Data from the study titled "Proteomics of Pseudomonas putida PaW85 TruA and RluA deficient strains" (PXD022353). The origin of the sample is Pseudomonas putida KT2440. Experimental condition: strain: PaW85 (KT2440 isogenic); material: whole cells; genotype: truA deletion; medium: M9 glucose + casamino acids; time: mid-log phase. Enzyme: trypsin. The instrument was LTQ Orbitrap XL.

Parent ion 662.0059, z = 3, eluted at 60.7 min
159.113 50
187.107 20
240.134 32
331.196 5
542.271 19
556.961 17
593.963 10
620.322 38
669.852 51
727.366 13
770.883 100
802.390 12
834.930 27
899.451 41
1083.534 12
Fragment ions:
mz,ion
620.322,y10++
669.852,y11++
727.366,y12++
770.883,y13++
834.930,y14++
899.451,y15++
187.107,b2
159.113,a2
Peptide call: SVEKSDVPALQNC[+57.0215]PQRR (prob. 90%)
PTMs: carbamidomethylation on C13 | Monoisotopic mass: 1982.9956 Da | Mass error: +0.1 ppm | From protein: Small ribosomal subunit protein uS12 (rpsL, Q88QP0) | Residues: 15-31 | Species: Pseudomonas putida | Order not fixed by the main ion series: S1-V2, P8-R17